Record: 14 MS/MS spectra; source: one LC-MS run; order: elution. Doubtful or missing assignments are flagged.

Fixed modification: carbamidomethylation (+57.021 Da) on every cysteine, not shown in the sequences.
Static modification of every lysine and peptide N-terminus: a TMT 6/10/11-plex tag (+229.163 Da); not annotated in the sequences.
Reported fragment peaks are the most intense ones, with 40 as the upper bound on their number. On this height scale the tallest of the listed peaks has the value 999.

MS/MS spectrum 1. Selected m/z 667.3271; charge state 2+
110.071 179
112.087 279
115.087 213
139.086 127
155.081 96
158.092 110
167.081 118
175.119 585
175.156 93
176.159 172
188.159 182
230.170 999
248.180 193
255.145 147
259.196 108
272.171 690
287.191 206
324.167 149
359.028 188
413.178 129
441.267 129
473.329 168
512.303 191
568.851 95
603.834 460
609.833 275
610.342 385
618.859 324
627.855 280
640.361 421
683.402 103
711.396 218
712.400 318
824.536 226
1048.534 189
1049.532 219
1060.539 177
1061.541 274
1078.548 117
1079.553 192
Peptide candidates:
1. GPGAQAPSS(ph)PR - probable, 85%
2. GPGAQAPS(ph)SPR - unlikely, 10%
Mass error: +0.5 ppm
Intensity explained: 43%
Cleavages seen: 7 of 10
Peak annotations (best match): cleaved tag at 230.170; y2 at 272.171; y1 at 175.119; b5 at 640.361; imm. R-NH3 at 112.087; b6 at 711.396; b1 at 287.191; b4 at 512.303; y2-NH3 at 255.145; b3 at 441.267; y1-NH3 at 158.092; a1 at 259.196; a6 at 683.402

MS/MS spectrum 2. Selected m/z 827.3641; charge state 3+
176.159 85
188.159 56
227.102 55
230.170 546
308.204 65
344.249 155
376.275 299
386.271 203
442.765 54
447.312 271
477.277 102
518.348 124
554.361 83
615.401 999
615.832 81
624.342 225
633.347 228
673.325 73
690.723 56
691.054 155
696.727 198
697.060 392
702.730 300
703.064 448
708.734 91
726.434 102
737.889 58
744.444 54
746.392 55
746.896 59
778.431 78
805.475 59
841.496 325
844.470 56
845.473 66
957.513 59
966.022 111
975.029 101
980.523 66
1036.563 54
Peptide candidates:
1. RVS(ph)SSRS(ph)VS(ph)GS(ph)PEPAAK - unlikely, 35%
2. RVSS(ph)SRS(ph)VS(ph)GS(ph)PEPAAK - unlikely, 20%
3. RVSSS(ph)RS(ph)VS(ph)GS(ph)PEPAAK - unlikely, 15%
Peak annotations (best match): y4 at 615.401; cleaved tag at 230.170; y6 at 841.496; y1 at 376.275; y2 at 447.312; a3 at 624.342; b1 at 386.271; y3 at 518.348; y5-H2O at 726.434; b3-H3PO4 at 554.361; y4^2 at 308.204; internal-PE at 227.102; b6-H3PO4^2 at 442.765; y5 at 744.444

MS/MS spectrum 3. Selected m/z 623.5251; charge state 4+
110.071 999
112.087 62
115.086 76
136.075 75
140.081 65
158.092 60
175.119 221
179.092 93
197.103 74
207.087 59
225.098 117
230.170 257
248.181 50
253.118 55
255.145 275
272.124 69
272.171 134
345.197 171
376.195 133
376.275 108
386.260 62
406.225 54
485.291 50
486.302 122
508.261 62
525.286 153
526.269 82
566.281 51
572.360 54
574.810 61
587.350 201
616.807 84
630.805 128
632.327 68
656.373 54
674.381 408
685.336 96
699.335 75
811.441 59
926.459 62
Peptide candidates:
1. DYNS(ph)LTRSEHS(ph)HSTTLPR picked at isotope +1 - unlikely, 25%
2. DYNSLTRS(ph)EHS(ph)HSTTLPR picked at isotope +1 - unlikely, 15%
3. DYNS(ph)LTRS(ph)EHSHSTTLPR picked at isotope +1 - unlikely, 15%
4. DYNSLT(ph)RSEHS(ph)HSTTLPR picked at isotope +1 - unlikely, 10%
Peak annotations (best match): imm. H at 110.071; y6 at 674.381; y2-NH3 at 255.145; cleaved tag at 230.170; y1 at 175.119; y5 at 587.350; b1 at 345.197; y2 at 272.171; y4 at 486.302; internal-HS at 225.098; imm. Y at 136.075; internal-HS-CO at 197.103; imm. R-NH3 at 112.087; b2 at 508.261; y1-NH3 at 158.092; y7 at 811.441; internal-HS-H2O at 207.087; y7^2 at 406.225; y6-H2O at 656.373

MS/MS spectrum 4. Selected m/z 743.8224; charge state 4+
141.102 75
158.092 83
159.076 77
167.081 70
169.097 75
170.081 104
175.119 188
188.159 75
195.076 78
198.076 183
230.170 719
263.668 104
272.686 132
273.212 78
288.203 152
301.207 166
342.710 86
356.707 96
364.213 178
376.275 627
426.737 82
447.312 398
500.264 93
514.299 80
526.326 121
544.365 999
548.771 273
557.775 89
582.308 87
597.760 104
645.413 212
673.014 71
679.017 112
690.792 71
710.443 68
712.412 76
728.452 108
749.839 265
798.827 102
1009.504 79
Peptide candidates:
1. RAS(ph)WASEN(deam)GETDAEGT(ph)QM(ox)TPAK - probable, 85%
Mass error: -3.7 ppm
Intensity explained: 63%
Cleavages seen: 4 of 21
Peak annotations: y3 at 544.365; cleaved tag at 230.170; y1 at 376.275; y2 at 447.312; y4 at 645.413; y3^2 at 272.686; b3-H3PO4 at 526.326; y5-CH4SO at 728.452; b8-H2O^2 at 597.760; b3-H3PO4^2 at 263.668; b12-H2O^2 at 798.827; b4-H3PO4^2 at 356.707; b7-H3PO4^2 at 500.264; b8-H3PO4^2 at 557.775; internal-AS at 159.076; b4-H3PO4 at 712.412; internal-PA at 169.097; internal-PA-CO at 141.102; b10-H2O^2 at 690.792

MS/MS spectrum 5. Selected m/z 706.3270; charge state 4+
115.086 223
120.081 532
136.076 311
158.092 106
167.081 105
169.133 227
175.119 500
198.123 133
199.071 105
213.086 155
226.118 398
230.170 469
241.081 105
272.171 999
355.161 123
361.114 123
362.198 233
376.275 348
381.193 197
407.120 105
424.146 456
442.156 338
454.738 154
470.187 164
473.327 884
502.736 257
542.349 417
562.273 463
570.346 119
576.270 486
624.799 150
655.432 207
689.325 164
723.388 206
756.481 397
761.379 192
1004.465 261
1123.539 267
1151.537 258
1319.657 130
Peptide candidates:
1. RMEDEGGFPVPQEN(deam)GQPES(ph)PRR - likely, 75%
2. RMEDEGGFPVPQENGQPES(ph)PRR picked at isotope +1 - unlikely, 10%
Peak annotations (best match): imm. F at 120.081; y1 at 175.119; b8^2 at 576.270; cleaved tag at 230.170; a8 at 1123.539; b7 at 1004.465; b8 at 1151.537; b7^2 at 502.736; y6-H3PO4^2 at 362.198; y6-H3PO4 at 723.388; b4^2 at 381.193; b4 at 761.379; y12-H3PO4^2 at 689.325; internal-PQEN(deam) at 470.187; y8-H3PO4^2 at 454.738; b9^2 at 624.799; internal-PQE at 355.161; y1-NH3 at 158.092

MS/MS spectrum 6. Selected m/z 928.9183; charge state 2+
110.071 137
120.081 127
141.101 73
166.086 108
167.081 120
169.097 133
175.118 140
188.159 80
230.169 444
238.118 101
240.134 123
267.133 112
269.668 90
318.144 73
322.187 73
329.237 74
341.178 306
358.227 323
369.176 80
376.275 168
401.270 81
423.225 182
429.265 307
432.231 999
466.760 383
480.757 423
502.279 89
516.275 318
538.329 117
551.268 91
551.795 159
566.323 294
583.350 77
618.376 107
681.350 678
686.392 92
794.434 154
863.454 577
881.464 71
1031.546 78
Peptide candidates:
1. QAHDLS(ph)PAAESSSTF - confident, 99%
Mass error: +1.5 ppm
Intensity explained: 59%
Cleavages seen: 7 of 14
Peak annotations: b4 at 681.350; b6-H3PO4 at 863.454; cleaved tag at 230.169; b7-H3PO4^2 at 480.757; b1 at 358.227; b8-H3PO4^2 at 516.275; b2 at 429.265; b3 at 566.323; b9-H3PO4^2 at 551.795; b5 at 794.434; imm. H at 110.071; internal-PA at 169.097; imm. F at 120.081; internal-PAA at 240.134; a3 at 538.329; y2 at 267.133; y1 at 166.086; a2 at 401.270; internal-PAAE at 369.176; b8-H3PO4 at 1031.546; internal-PA-CO at 141.101

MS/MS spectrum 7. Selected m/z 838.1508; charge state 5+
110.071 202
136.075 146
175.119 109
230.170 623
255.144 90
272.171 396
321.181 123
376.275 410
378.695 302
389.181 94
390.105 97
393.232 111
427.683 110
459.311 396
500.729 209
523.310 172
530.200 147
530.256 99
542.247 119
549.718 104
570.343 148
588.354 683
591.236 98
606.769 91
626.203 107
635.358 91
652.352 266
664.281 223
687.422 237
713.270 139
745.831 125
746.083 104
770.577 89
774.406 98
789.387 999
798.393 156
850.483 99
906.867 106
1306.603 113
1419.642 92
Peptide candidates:
1. GRES(ph)DEDT(ph)EDASETDLAKHDEEDY(ph)VEM(ox)K - unlikely, 30%
2. GRES(ph)DEDT(ph)EDAS(ph)ETDLAKHDEEDYVEM(ox)K - unlikely, 30%
3. GRES(ph)DEDT(ph)EDASET(ph)DLAKHDEEDYVEM(ox)K - unlikely, 25%
Peak annotations (best match): y3-CH4SO at 588.354; cleaved tag at 230.170; y1 at 376.275; y2-CH4SO at 459.311; b5-H3PO4^2 at 378.695; y3 at 652.352; y4-CH4SO at 687.422; b7-H3PO4^2 at 500.729; imm. H at 110.071; y2 at 523.310; imm. Y at 136.075; b10-H3PO4^2 at 713.270; b4-H3PO4^2 at 321.181; b5^2 at 427.683; b7^2 at 549.718; b8-H3PO4^2 at 591.236

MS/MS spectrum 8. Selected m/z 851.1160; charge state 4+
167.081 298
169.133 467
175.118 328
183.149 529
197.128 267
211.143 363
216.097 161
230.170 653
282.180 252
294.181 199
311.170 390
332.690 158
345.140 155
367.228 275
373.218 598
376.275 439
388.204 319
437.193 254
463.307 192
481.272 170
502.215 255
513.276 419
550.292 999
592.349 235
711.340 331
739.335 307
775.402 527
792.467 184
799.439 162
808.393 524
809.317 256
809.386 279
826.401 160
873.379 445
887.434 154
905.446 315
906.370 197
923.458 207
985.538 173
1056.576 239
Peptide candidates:
1. HGGS(ph)PQPLATT(ph)PLSQEPVNPPS(ph)EAS(ph)PTR - unlikely, 30%
2. HGGS(ph)PQPLATT(ph)PLS(ph)QEPVNPPSEAS(ph)PTR - unlikely, 25%
3. HGGS(ph)PQPLAT(ph)T(ph)PLSQEPVNPPSEAS(ph)PTR - unlikely, 15%
4. HGGS(ph)PQPLATTPLS(ph)QEPVNPPS(ph)EAS(ph)PTR - unlikely, 10%
Peak annotations (best match): b4-H3PO4 at 550.292; cleaved tag at 230.170; y3 at 373.218; internal-PL-CO at 183.149; b6-H3PO4 at 775.402; internal-PV-CO at 169.133; b6 at 873.379; y5-H3PO4 at 513.276; internal-PVN at 311.170; internal-PL at 211.143; y1 at 175.118; b6-H3PO4^2 at 388.204; b1 at 367.228; internal-PV at 197.128; y7-H3PO4 at 809.317; y9-H3PO4^2 at 502.215; b6^2 at 437.193; internal-PLA at 282.180; b9-H3PO4 at 1056.576; y8-H3PO4 at 906.370; b8-H3PO4 at 985.538; b3 at 481.272; internal-SQ at 216.097; internal-SQE at 345.140

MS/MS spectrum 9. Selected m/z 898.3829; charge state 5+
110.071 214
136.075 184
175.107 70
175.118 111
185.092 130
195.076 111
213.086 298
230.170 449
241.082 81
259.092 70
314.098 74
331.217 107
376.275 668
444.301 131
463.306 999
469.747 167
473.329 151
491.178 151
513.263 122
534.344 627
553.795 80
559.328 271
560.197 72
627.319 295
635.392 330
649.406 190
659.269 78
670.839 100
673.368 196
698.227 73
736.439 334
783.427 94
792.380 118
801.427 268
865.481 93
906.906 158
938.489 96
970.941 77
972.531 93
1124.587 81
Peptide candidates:
1. TIN(deam)NQHSVESQDNDQPDY(ph)DS(ph)VASDEDTDLETTASK - probable, 85%
Mass error: +0.9 ppm
Intensity explained: 82%
Cleavages seen: 19 of 34
Peak annotations: y2 at 463.306; y1 at 376.275; y3 at 534.344; cleaved tag at 230.170; y5 at 736.439; y4 at 635.392; internal-PD at 213.086; b9^2 at 627.319; b3 at 559.328; b5 at 801.427; imm. H at 110.071; b4 at 673.368; imm. Y at 136.075; b6^2 at 469.747; b14^2 at 906.906; b2 at 444.301; internal-PD-CO at 185.092; b7^2 at 513.263; b12^2 at 792.380; b1 at 331.217; b10^2 at 670.839; b6 at 938.489; y6 at 865.481; b8 at 1124.587; b8-H2O^2 at 553.795; b15^2 at 970.941

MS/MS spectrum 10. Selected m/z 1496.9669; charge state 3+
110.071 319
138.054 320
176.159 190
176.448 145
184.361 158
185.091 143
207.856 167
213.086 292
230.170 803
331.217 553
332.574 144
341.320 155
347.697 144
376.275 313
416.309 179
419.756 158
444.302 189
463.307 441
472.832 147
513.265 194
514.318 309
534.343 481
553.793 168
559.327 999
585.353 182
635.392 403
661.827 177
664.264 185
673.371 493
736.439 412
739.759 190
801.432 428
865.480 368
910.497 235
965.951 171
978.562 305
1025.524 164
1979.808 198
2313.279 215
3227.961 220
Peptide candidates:
1. TIN(deam)NQHS(ph)VES(ph)QDNDQPDYDSVASDEDTDLETTASK picked at isotope +1 - probable, 90%
Intensity explained: 64%
Cleavages seen: 12 of 34
Peak annotations: b3 at 559.327; cleaved tag at 230.170; b1 at 331.217; b4 at 673.371; y3 at 534.343; y2 at 463.307; b5 at 801.432; y5 at 736.439; y4 at 635.392; y6 at 865.480; imm. H at 110.071; y1 at 376.275; y7 at 978.562; internal-PD at 213.086; b2 at 444.302; a2 at 416.309; b8-H3PO4^2 at 553.793; internal-PD-CO at 185.091

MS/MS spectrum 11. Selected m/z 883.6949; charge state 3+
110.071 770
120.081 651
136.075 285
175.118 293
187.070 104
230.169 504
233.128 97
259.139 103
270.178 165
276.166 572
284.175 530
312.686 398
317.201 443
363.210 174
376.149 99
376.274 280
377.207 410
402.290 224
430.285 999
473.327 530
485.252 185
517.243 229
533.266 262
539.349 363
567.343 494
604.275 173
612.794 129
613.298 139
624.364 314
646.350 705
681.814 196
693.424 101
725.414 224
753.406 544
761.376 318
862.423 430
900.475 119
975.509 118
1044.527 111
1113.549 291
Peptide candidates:
1. SLHGEFS(ph)AS(ph)DSS(ph)LTDIQETR - possible, 50%
2. SLHGEFS(ph)ASDS(ph)S(ph)LTDIQETR - unlikely, 25%
3. SLHGEFS(ph)AS(ph)DS(ph)SLTDIQETR - unlikely, 15%
Peak annotations (best match): b2 at 430.285; imm. H at 110.071; y5 at 646.350; imm. F at 120.081; y2 at 276.166; b5 at 753.406; b3^2 at 284.175; cleaved tag at 230.169; b3 at 567.343; b1 at 317.201; y7 at 862.423; b5^2 at 377.207; b4^2 at 312.686; a3 at 539.349; y6 at 761.376; b4 at 624.364; y1 at 175.118; y4 at 533.266; a5 at 725.414; a2 at 402.290; b7-H3PO4^2 at 485.252; b9-H3PO4^2 at 604.275; b6 at 900.475; y8 at 975.509; y9-H3PO4 at 1044.527; internal-GE at 187.070; y2-NH3 at 259.139

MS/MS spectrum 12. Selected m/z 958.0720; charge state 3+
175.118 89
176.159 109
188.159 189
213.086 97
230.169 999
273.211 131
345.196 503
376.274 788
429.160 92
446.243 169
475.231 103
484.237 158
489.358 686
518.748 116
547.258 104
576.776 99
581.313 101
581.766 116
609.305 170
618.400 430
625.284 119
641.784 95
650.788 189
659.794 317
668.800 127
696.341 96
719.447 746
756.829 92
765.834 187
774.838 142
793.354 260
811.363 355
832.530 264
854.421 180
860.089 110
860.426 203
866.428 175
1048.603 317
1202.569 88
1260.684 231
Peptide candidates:
1. DTYSDRS(ph)GSS(ph)S(ph)PDSEITELK - possible, 50%
2. DTYSDRS(ph)GS(ph)SS(ph)PDSEITELK - unlikely, 35%
3. DTYSDRS(ph)GS(ph)S(ph)SPDSEITELK - unlikely, 5%
Peak annotations (best match): cleaved tag at 230.169; y1 at 376.274; y4 at 719.447; y2 at 489.358; b1 at 345.196; y3 at 618.400; b5 at 811.363; y7 at 1048.603; y5 at 832.530; b5-H2O at 793.354; y9 at 1260.684; b3 at 609.305; b2 at 446.243; b6^2 at 484.237; b7-H3PO4^2 at 518.748; b8-H3PO4^2 at 547.258; b6-H2O^2 at 475.231; a3 at 581.313; internal-PD at 213.086; b4 at 696.341; internal-PDSE at 429.160

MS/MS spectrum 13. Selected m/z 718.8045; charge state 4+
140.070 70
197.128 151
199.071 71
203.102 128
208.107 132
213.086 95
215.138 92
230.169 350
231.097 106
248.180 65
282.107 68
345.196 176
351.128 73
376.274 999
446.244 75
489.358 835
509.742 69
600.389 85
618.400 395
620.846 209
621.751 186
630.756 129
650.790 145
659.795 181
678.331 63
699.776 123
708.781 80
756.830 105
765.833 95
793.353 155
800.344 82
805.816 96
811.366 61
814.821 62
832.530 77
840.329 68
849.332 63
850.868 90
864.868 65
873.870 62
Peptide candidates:
1. DTYSDRS(ph)GS(ph)SS(ph)PDSEITELK - unlikely, 30%
2. DTYS(ph)DRSGS(ph)SS(ph)PDSEITELK - unlikely, 10%
3. DTYSDRS(ph)GS(ph)SSPDS(ph)EITELK - unlikely, 5%
4. DTYS(ph)DRS(ph)GSSS(ph)PDSEITELK - unlikely, 5%
Peak annotations (best match): y1 at 376.274; y2 at 489.358; y3 at 618.400; cleaved tag at 230.169; b1 at 345.196; b5-H2O at 793.353; internal-IT-H2O at 197.128; b9-H3PO4^2 at 630.756; internal-TE-CO at 203.102; internal-TE at 231.097; internal-PD at 213.086; internal-IT at 215.138; y3-H2O at 600.389; y5 at 832.530; b2 at 446.244; b4-H2O at 678.331; b5 at 811.366

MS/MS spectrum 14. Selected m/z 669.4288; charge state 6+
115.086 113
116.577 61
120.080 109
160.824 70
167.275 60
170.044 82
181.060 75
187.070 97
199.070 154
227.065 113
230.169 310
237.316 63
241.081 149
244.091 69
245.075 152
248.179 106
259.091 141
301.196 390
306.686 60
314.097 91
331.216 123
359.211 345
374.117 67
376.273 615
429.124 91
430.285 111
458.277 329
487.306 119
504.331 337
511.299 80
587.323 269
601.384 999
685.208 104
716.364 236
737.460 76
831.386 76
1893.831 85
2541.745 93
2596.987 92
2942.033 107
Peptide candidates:
1. EVEEDS(ph)EDEEMS(ph)EDEEDDS(ph)SGEEVVIPQK - unlikely, 30%
2. EVEEDS(ph)EDEEMS(ph)EDEEDDSS(ph)GEEVVIPQK - unlikely, 25%
3. EVEEDS(ph)EDEEMSEDEEDDS(ph)S(ph)GEEVVIPQK - unlikely, 25%
Peak annotations (best match): y3 at 601.384; y1 at 376.273; y3^2 at 301.196; b1 at 359.211; y2 at 504.331; b2 at 458.277; cleaved tag at 230.169; b3 at 587.323; b4 at 716.364; internal-ED at 245.075; internal-EE-H2O at 241.081; internal-EE at 259.091; a1 at 331.216; y2-NH3 at 487.306; internal-ED-H2O at 227.065; a2 at 430.285; internal-GE at 187.070; b5 at 831.386; internal-EED at 374.117

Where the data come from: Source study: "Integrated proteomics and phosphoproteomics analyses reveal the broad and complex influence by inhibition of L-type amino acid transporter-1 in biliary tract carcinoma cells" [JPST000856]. The sample comes from Homo sapiens. Conditions of this sample: strain: KKU-100; material: biliary tract cancer cells; extract: IMAC phosphopeptide enrichment. For digestion, trypsin was used. Mass spectrometer: Q Exactive.